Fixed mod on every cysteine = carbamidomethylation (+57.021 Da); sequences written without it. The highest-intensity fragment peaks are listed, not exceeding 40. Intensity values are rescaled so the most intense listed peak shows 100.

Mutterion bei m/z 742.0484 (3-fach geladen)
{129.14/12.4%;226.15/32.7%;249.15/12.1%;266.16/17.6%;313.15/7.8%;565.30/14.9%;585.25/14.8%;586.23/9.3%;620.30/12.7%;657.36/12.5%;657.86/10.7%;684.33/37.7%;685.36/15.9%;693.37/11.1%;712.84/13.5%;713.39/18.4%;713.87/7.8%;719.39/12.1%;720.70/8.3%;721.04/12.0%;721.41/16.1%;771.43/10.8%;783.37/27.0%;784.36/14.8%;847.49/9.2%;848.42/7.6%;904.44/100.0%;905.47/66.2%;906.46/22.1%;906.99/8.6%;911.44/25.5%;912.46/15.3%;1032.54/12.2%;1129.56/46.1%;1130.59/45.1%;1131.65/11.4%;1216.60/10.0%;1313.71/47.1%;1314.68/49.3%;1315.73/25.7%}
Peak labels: {"y6": 693.37, "y8": 904.44, "y9": 1032.54, "y10": 1129.56, "y10^2": 565.30, "y11": 1216.60, "y12": 1313.71, "y12^2": 657.36, "y13^2": 721.41, "y17^2": 906.99, "b2": 266.16, "b5": 585.25, "b6": 684.33, "b7": 783.37, "b8": 911.44, "b2-17": 249.15, "y13-17^2 or y13-18^2": 712.84, "b6 iso1": 685.36, "b7 iso1": 784.36, "y8 iso1": 905.47, "b8 iso1": 912.46}
Candidates, best first:
1. HQM(+15.99)TAVVQPSPKPNSGNFLR, 0.99
Mods: oxidation on M3 | Chemical formula: C96H154N30O29S | Error: +0.7 ppm | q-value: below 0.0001 | Order not fixed by the main ion series: H1-Q2, T4-A5, P13-N14, S15-R20

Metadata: Organism of origin: Trichodesmium erythraeum IMS101. Protease for the digest: trypsin. The data come from Orbitrap Fusion. Fragment masses are of low resolution, good to about 0.5 m/z.